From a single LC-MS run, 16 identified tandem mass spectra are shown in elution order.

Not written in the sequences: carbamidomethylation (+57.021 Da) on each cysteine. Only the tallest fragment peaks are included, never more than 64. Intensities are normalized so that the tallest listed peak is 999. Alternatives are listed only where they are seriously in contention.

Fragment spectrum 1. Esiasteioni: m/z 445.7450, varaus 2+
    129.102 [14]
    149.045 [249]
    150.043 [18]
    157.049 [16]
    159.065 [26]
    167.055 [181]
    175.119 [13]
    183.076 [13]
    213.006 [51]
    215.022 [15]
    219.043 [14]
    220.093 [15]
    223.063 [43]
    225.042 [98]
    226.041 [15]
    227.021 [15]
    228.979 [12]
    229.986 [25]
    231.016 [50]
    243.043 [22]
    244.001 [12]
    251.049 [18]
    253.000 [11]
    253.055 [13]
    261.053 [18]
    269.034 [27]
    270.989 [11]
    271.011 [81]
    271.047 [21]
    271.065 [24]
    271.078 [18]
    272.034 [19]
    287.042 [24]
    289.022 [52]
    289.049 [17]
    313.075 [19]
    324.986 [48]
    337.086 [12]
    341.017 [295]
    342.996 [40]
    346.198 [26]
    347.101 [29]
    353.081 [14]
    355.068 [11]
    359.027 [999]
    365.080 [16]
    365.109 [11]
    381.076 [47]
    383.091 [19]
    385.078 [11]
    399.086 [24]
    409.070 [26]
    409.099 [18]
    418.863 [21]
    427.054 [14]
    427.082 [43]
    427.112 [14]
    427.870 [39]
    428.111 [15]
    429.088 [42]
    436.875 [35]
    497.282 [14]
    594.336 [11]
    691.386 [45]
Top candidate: QAPPGPPAR
Probability: 90%
Modifications: none
Theoretical neutral mass: 889.4770 Da
Mass error: -1.7 ppm
Precursor neutral mass: 889.475 Da
Ions assigned:
175.119 y1
497.282 y5
594.336 y6
691.386 y7
346.198 y7²⁺
183.076 b2-NH3

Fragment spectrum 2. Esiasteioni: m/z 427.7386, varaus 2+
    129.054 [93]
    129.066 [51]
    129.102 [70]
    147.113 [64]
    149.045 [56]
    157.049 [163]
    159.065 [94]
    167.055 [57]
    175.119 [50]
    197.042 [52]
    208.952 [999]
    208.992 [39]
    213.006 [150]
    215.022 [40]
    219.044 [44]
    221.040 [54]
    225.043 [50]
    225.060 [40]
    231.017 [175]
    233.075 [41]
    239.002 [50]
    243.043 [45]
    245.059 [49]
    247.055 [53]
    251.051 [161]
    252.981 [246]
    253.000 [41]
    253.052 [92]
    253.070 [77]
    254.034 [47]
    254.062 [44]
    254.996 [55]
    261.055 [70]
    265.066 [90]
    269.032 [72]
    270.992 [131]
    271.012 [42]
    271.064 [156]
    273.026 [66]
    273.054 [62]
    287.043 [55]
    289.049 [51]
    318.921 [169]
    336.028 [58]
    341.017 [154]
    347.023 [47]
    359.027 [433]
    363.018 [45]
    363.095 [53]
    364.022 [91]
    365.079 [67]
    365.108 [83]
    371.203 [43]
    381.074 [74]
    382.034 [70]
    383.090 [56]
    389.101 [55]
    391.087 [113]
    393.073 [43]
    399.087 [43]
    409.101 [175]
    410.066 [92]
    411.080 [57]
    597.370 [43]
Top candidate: EQLLSHK
Probability: 85%
Modifications: none
Theoretical neutral mass: 853.4658 Da
Mass error: -3.6 ppm
Precursor neutral mass: 853.463 Da
Ions assigned:
147.113 y1
371.203 y3
597.370 y5
129.102 y1-H2O

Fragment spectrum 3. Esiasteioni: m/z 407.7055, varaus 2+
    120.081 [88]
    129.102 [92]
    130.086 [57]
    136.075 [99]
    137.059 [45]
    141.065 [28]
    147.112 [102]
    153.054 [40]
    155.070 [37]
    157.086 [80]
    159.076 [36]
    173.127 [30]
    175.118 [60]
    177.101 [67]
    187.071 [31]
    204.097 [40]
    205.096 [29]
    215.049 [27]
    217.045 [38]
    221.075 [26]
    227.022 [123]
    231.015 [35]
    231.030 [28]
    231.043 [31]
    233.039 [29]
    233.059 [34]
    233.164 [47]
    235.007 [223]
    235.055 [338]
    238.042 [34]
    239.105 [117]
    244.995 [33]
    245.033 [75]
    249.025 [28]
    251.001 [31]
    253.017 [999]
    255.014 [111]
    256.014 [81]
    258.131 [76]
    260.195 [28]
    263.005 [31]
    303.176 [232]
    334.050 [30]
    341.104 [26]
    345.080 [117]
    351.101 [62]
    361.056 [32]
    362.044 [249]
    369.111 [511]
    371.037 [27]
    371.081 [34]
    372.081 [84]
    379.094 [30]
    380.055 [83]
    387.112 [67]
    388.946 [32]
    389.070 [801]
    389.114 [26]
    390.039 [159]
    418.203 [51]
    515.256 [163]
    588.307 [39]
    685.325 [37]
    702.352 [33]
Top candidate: ADLPDQR
Probability: 90%
Modifications: none
Theoretical neutral mass: 813.3981 Da
Mass error: -2.0 ppm
Precursor neutral mass: 813.396 Da
Ions assigned:
175.118 y1
303.176 y2
418.203 y3
515.256 y4
258.131 y4²⁺
187.071 b2
159.076 a2

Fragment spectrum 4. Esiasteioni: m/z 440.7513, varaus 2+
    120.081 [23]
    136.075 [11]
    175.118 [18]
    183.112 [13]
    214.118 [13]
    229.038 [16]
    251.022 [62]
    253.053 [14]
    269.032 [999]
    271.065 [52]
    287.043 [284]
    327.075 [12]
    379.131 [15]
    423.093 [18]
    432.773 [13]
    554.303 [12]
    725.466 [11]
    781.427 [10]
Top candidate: VNLLHER
Probability: 90%
Modifications: none
Theoretical neutral mass: 879.4926 Da
Mass error: -5.2 ppm
Precursor neutral mass: 879.488 Da
Ions assigned:
175.118 y1
554.303 y4
781.427 y6
214.118 b2

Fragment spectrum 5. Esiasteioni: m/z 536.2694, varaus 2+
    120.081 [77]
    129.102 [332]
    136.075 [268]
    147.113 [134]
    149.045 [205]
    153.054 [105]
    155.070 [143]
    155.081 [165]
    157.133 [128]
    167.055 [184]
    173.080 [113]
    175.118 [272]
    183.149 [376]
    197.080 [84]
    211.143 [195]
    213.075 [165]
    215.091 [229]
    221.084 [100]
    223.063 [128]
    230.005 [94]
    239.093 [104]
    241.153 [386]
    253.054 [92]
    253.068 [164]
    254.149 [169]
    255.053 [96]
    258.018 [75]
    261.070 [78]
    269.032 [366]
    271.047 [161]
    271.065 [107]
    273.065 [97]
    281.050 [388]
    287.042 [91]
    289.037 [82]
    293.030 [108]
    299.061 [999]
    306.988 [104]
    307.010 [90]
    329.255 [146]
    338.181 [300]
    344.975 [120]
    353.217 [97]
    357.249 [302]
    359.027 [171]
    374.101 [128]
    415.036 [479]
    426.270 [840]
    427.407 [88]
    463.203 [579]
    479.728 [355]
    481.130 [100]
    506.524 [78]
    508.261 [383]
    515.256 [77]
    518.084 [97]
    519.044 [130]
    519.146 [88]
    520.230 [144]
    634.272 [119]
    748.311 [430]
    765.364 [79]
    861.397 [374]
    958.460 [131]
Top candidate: IPLNNGAGCR
Probability: 99%
Modifications: only the fixed ones
Theoretical neutral mass: 1070.5291 Da
Mass error: -4.5 ppm
Precursor neutral mass: 1070.524 Da
Ions assigned:
175.118 y1
463.203 y4
520.230 y5
634.272 y6
748.311 y7
861.397 y8
958.460 y9
479.728 y9²⁺
211.143 b2
183.149 a2

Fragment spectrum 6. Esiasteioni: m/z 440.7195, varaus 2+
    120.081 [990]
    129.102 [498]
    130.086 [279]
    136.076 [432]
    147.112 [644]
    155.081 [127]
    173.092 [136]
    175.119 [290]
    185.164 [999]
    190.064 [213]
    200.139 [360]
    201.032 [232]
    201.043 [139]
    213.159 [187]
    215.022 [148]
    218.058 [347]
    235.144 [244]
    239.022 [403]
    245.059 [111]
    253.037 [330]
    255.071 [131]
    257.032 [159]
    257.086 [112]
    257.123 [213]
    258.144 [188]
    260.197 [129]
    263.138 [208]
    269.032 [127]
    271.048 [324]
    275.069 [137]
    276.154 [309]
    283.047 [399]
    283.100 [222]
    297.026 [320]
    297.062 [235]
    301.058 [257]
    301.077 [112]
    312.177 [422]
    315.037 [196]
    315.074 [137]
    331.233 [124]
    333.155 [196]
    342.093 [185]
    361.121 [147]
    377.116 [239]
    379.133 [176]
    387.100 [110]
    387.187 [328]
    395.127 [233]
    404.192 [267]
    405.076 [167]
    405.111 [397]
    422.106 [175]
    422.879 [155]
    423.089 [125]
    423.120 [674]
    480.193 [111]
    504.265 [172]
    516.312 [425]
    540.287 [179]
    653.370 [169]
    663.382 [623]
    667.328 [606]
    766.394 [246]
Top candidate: GCFGQAIK
Probability: 98%
Modifications: only the fixed ones
Theoretical neutral mass: 879.4273 Da
Mass error: -3.2 ppm
Precursor neutral mass: 879.424 Da
Ions assigned:
147.112 y1
260.197 y2
331.233 y3
516.312 y5
663.382 y6
218.058 b2
129.102 y1-H2O
130.086 y1-NH3
190.064 a2
257.123 internal-GQA
333.155 internal-FGQ
404.192 internal-FGQA
120.081 immonium F

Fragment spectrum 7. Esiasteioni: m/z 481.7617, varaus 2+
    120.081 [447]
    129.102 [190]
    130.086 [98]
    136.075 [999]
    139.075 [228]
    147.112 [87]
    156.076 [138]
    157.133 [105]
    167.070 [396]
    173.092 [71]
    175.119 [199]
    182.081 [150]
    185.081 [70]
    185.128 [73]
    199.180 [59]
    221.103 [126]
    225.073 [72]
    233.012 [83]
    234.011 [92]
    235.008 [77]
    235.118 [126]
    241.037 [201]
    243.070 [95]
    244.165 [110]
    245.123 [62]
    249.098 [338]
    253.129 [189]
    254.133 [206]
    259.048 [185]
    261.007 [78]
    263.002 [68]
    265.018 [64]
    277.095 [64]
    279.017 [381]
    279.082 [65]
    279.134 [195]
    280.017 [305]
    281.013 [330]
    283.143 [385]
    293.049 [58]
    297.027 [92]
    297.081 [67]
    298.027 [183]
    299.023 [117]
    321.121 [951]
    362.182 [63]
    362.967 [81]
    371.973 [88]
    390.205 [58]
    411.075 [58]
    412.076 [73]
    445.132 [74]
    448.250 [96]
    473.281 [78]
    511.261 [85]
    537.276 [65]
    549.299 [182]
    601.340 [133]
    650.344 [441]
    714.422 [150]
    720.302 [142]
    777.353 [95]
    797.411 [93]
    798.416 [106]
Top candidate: (pyro)-QHLQNLAR
Probability: 90%
Modifications: cyclisation to pyroglutamate on the N-terminus
Theoretical neutral mass: 961.5094 Da
Mass error: -0.5 ppm
Precursor neutral mass: 961.509 Da
Ions assigned:
175.119 y1
473.281 y4
601.340 y5
714.422 y6
249.098 b2
362.182 b3
221.103 a2

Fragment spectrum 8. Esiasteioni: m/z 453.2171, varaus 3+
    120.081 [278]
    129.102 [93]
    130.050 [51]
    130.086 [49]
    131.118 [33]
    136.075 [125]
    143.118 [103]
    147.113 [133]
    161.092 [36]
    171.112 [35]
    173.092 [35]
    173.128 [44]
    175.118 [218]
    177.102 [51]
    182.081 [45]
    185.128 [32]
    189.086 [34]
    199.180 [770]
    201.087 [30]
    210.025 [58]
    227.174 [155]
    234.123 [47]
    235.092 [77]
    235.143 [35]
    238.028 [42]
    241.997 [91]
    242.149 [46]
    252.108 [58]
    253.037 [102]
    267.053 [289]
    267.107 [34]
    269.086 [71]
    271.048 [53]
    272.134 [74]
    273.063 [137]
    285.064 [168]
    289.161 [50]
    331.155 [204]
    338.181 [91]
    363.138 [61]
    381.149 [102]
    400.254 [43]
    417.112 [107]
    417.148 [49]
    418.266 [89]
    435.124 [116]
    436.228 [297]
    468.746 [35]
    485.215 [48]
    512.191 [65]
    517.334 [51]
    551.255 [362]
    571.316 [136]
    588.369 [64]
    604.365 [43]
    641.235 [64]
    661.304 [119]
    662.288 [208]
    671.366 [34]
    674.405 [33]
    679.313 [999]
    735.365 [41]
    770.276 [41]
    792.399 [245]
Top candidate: HNEMEEAVGTIK
Probability: 90%
Modifications: none
Theoretical neutral mass: 1356.6344 Da
Mass error: -3.6 ppm
Precursor neutral mass: 1356.629 Da
Ions assigned:
147.113 y1
418.266 y4
517.334 y5
588.369 y6
252.108 b2
381.149 b3
512.191 b4
641.235 b5
770.276 b6
129.102 y1-H2O
130.086 y1-NH3
400.254 y4-H2O
363.138 b3-H2O
Probably mixed in: LLQDFNR (2+, m/z 453.24): y1 175.118, b2 227.174, y2 289.161, y3 436.228, y4 551.255, y5 679.313, y6 792.399

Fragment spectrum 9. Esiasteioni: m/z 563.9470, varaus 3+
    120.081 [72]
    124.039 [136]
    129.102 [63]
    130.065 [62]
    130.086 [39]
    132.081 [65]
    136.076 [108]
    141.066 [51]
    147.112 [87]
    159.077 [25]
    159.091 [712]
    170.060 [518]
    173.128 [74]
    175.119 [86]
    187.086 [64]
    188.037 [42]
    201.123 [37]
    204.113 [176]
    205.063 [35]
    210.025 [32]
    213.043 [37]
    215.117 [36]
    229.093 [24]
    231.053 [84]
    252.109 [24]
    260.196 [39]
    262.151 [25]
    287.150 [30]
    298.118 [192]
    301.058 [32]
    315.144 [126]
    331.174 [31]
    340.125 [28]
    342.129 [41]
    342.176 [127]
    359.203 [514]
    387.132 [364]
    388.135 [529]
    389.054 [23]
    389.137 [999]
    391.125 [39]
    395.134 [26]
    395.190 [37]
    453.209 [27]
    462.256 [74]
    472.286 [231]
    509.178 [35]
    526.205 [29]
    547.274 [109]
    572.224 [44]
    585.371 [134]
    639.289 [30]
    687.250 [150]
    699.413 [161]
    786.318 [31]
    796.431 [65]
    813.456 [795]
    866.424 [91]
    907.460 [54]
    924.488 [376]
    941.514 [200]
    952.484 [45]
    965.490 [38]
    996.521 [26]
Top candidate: GM(ox)GLVNHVFTEDNLK
Probability: 90%
Modifications: oxidation on M2
Theoretical neutral mass: 1688.8192 Da
Mass error: -0.0 ppm
Precursor neutral mass: 1688.819 Da
Ions assigned:
147.112 y1
260.196 y2
866.424 y7
965.490 y8
205.063 b2
129.102 y1-H2O
130.086 y1-NH3
141.066 b2-CH4SO
120.081 immonium F
Probably mixed in: WQNNLLPSR (2+, m/z 564.30): y1 175.119, y2 262.151, b2 315.144, y3 359.203, y4 472.286, y5 585.371, y6 699.413, y7 813.456, y8 941.514

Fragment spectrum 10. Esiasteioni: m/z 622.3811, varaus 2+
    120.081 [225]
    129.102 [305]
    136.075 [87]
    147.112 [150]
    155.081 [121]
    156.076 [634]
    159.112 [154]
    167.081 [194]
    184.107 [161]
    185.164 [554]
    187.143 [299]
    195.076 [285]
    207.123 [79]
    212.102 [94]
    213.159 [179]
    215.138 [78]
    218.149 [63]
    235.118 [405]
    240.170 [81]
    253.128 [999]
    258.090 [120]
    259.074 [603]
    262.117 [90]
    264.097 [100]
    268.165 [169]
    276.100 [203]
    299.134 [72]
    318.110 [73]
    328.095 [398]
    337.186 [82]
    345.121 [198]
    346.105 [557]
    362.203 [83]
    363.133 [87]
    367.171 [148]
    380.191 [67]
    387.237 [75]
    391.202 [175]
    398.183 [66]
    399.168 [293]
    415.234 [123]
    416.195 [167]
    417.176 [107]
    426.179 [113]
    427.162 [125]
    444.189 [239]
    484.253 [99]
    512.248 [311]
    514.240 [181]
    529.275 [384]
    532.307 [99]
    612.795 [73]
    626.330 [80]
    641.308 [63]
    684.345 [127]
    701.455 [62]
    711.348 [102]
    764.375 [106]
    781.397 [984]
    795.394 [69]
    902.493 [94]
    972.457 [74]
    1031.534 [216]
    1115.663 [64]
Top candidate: KSDIVLLLSQK
Probability: 90%
Modifications: none
Theoretical neutral mass: 1242.7547 Da
Mass error: -5.7 ppm
Precursor neutral mass: 1242.748 Da
Ions assigned:
147.112 y1
362.203 y3
701.455 y6
1115.663 y10
129.102 y1-H2O

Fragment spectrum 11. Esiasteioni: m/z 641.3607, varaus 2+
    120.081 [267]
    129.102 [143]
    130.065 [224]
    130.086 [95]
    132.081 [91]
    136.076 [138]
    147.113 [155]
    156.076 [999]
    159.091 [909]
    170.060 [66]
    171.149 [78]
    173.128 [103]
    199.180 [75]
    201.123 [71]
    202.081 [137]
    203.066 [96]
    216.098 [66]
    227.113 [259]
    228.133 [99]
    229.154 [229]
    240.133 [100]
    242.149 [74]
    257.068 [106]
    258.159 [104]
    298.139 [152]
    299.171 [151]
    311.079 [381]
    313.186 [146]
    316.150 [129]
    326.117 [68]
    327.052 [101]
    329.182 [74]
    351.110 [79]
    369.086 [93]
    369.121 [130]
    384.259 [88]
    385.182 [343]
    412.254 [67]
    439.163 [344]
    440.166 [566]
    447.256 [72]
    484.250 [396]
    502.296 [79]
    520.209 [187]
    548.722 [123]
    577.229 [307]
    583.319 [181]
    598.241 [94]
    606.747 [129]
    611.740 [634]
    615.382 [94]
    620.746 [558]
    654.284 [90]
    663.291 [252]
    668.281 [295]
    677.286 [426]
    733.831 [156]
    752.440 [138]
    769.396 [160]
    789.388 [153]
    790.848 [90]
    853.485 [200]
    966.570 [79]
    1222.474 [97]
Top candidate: DSLLTHIQNLK
Probability: 90%
Modifications: none
Theoretical neutral mass: 1280.7089 Da
Mass error: -1.6 ppm
Precursor neutral mass: 1280.707 Da
Ions assigned:
147.113 y1
502.296 y4
615.382 y5
752.440 y6
853.485 y7
966.570 y8
203.066 b2
316.150 b3
129.102 y1-H2O
130.086 y1-NH3
298.139 b3-H2O

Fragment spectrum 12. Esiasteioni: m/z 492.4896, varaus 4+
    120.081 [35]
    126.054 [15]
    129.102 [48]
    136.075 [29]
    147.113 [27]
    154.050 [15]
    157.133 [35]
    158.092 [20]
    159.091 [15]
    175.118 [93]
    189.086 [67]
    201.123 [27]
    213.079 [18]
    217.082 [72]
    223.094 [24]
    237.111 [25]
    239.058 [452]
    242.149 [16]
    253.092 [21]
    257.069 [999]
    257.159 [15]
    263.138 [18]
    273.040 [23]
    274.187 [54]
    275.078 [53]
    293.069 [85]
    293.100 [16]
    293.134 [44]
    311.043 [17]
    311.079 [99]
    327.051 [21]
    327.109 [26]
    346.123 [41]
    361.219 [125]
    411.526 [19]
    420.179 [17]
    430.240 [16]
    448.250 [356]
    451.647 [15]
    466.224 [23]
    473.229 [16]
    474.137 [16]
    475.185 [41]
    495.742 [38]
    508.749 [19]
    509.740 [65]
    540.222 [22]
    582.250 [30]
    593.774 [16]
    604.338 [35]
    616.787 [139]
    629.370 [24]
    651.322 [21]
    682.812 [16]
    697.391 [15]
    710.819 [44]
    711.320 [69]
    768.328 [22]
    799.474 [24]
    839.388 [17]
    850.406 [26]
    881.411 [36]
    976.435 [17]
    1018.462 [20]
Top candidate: SEEVHWLHVDMGVSSVR
Probability: 99%
Modifications: none
Theoretical neutral mass: 1965.9367 Da
Mass error: -3.8 ppm
Precursor neutral mass: 1965.929 Da
Ions assigned:
175.118 y1
274.187 y2
361.219 y3
448.250 y4
604.338 y6
850.406 y8
217.082 b2
346.123 b3
582.250 b5
768.328 b6
881.411 b7
1018.462 b8
509.740 b8²⁺
616.787 b10²⁺
411.526 b10³⁺
710.819 b12²⁺
158.092 y1-NH3
257.159 y2-NH3
430.240 y4-H2O
189.086 a2
159.091 immonium W
711.320 b12²⁺+i

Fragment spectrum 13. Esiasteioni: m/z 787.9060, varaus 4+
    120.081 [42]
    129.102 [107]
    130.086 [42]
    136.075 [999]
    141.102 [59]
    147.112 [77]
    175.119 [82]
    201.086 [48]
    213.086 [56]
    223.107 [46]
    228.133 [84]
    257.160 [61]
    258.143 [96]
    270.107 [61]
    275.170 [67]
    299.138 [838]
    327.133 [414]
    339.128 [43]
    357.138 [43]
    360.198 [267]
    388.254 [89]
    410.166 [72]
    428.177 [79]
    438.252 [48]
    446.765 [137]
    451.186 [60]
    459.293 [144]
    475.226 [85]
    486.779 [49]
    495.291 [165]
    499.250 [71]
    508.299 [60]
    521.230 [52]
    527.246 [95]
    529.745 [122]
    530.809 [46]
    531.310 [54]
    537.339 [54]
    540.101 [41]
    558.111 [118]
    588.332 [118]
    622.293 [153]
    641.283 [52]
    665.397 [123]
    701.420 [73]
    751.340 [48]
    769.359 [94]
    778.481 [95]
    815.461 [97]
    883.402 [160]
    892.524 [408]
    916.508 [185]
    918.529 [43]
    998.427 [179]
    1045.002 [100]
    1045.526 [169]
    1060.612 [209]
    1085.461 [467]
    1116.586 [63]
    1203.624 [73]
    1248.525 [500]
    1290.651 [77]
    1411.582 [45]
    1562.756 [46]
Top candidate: KPTPIQLNPAPDGSAVNGTSSAETNLEALQK
Probability: 99%
Modifications: none
Theoretical neutral mass: 3147.6048 Da
Mass error: -3.1 ppm
Precursor neutral mass: 3147.595 Da
Ions assigned:
147.112 y1
275.170 y2
388.254 y3
459.293 y4
588.332 y5
701.420 y6
815.461 y7
916.508 y8
1116.586 y10
1203.624 y11
1290.651 y12
1562.756 y15
1045.002 y21²⁺
537.339 b5
665.397 b6
778.481 b7
892.524 b8
446.765 b8²⁺
495.291 b9²⁺
1060.612 b10
530.809 b10²⁺
129.102 y1-H2O
130.086 y1-NH3
257.160 y2-H2O
258.143 y2-NH3
438.252 b8-NH3²⁺
486.779 b9-NH3²⁺
270.107 internal-PDG
357.138 internal-PDGS
428.177 internal-PDGSA
527.246 internal-PDGSAV
531.310 b10²⁺+i
Probably mixed in: YYYSDNFFDGQR (2+, m/z 787.83): y1 175.119, b2 327.133, y3 360.198, y4 475.226, y5 622.293, y6 769.359, y7 883.402, y8 998.427, y9 1085.461, y10 1248.525, y11 1411.582

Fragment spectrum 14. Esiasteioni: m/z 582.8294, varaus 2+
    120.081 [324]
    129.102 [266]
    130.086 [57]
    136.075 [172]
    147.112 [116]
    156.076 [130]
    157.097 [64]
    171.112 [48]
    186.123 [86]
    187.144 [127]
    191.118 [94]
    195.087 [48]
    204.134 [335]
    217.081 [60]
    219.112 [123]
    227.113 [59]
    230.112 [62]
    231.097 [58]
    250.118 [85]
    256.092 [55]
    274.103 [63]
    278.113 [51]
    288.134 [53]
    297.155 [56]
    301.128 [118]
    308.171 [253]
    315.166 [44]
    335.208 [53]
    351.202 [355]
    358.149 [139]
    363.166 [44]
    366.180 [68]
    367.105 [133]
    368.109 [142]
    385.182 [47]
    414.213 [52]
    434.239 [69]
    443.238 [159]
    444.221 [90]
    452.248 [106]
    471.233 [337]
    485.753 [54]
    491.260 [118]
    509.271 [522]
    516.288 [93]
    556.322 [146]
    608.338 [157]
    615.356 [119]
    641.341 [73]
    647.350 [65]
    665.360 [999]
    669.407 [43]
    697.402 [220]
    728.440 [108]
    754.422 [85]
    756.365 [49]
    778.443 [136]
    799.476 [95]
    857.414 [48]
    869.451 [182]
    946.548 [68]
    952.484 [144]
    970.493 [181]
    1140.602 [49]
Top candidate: AFFALVANGVR
Probability: 90%
Modifications: none
Theoretical neutral mass: 1163.6451 Da
Mass error: -0.8 ppm
Precursor neutral mass: 1163.644 Da
Ions assigned:
516.288 y5
615.356 y6
728.440 y7
799.476 y8
946.548 y9
219.112 b2
366.180 b3
191.118 a2
120.081 immonium F
Probably mixed in: IGHYILGDTLGVGTFGK (3+, m/z 583.32): y1 147.112, b2 171.112, y2 204.134, b3 308.171, y3 351.202, y4 452.248, b4 471.233, y5 509.271, y6 608.338, y7 665.360, b6 697.402, b7 754.422, y8 778.443, b8 869.451, b9 970.493, b11 1140.602

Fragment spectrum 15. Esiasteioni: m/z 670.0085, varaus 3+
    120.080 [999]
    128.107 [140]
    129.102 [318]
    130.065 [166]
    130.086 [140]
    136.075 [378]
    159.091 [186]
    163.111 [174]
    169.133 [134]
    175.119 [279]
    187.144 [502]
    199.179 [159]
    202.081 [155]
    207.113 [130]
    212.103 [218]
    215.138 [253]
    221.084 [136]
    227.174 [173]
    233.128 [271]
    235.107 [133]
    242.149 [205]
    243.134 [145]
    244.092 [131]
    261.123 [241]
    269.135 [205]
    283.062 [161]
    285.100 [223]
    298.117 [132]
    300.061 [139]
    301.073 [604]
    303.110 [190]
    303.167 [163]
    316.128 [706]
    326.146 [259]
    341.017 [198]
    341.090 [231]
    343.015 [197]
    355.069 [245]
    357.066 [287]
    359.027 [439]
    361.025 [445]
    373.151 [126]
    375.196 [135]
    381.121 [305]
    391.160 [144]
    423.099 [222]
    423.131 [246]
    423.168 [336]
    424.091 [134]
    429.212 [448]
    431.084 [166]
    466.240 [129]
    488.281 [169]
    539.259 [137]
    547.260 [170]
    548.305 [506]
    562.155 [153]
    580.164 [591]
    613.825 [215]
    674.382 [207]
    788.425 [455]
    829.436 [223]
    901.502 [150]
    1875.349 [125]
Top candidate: FSSSLPYPNNLNSVLAER
Probability: 90%
Modifications: none
Theoretical neutral mass: 2007.0062 Da
Mass error: -1.2 ppm
Precursor neutral mass: 2007.004 Da
Ions assigned:
175.119 y1
375.196 y3
488.281 y4
674.382 y6
788.425 y7
901.502 y8
613.825 y11²⁺
235.107 b2
391.160 b4-H2O
207.113 a2
326.146 internal-PNN
120.080 immonium F
136.075 immonium Y

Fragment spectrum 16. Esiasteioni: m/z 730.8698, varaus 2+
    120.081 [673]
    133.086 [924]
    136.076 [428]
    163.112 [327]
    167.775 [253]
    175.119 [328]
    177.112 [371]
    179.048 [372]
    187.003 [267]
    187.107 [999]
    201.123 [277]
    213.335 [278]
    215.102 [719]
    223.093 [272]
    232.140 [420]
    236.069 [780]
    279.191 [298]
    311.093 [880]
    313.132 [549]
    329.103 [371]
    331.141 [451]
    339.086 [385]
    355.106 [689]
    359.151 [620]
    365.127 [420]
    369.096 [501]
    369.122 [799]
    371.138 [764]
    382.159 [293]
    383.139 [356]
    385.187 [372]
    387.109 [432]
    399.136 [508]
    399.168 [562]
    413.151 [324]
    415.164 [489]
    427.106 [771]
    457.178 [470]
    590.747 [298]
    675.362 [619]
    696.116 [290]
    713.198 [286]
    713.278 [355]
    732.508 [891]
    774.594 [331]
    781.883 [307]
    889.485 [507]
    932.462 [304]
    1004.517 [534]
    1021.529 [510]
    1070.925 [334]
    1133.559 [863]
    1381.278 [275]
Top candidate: DVIEDTLGCLLGR
Probability: 99%
Modifications: only the fixed ones
Theoretical neutral mass: 1459.7341 Da
Mass error: -6.2 ppm
Precursor neutral mass: 1459.725 Da
Ions assigned:
175.119 y1
232.140 y2
675.362 y6
889.485 y8
1004.517 y9
1133.559 y10
215.102 b2
187.107 a2

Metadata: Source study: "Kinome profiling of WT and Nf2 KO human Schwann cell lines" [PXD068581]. Species: Homo sapiens. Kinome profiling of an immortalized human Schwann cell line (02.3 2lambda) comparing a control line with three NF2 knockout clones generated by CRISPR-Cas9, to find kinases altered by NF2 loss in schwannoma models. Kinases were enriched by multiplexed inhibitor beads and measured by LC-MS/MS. Conditions of this sample: strain: hTERT ipn02.3 2lambda Schwann cell line; material: cultured Schwann cells; genotype: NF2 knockout; clone: NF2 knockout clone 3; medium: DMEM with 10% fetal bovine serum; extract: multiplexed kinase inhibitor bead (MIB) enrichment. Digest: trypsin. Which instrument and fragmentation? Q Exactive HF and HCD.